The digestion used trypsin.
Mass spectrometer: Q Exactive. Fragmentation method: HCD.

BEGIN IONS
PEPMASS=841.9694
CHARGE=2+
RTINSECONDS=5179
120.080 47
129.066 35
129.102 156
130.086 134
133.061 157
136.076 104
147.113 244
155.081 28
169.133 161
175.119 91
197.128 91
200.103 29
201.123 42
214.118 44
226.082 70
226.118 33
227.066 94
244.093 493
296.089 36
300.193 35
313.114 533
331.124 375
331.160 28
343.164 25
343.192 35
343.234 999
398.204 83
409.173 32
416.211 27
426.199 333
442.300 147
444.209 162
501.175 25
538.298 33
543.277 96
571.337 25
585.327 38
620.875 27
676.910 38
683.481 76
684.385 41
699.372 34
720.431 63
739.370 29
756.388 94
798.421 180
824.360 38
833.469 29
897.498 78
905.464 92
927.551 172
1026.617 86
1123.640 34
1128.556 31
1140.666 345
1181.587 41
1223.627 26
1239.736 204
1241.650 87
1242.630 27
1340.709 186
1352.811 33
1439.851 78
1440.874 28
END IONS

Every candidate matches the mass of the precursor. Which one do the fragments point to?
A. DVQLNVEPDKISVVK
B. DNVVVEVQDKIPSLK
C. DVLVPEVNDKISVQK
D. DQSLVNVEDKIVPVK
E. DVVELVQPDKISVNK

Candidate D.

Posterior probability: 99%
Fragment ions:
* 129.102 = y1-18
* 130.086 = y1-17
* 147.113 = y1
* 169.133 = internal-VP-28
* 197.128 = internal-VP
* 201.123 = internal-SL
* 214.118 = internal-VN
* 226.082 = b2-18
* 227.066 = b2-17
* 244.093 = b2
* 300.193 = internal-SLV
* 313.114 = b3-18
* 331.124 = b3
* 343.234 = y3
* 416.211 = a4
* 426.199 = b4-18
* 442.300 = y4
* 444.209 = b4
* 543.277 = b5
* 676.910 = y12(2+)
* 683.481 = y6
* 720.431 = y13(2+)
* 739.370 = b7-17
* 756.388 = b7
* 927.551 = y8
* 1026.617 = y9
* 1123.640 = y10-17
* 1128.556 = b10
* 1140.666 = y10
* 1223.627 = b11-18
* 1239.736 = y11
* 1241.650 = b11
* 1340.709 = b12
* 1352.811 = y12
* 1439.851 = y13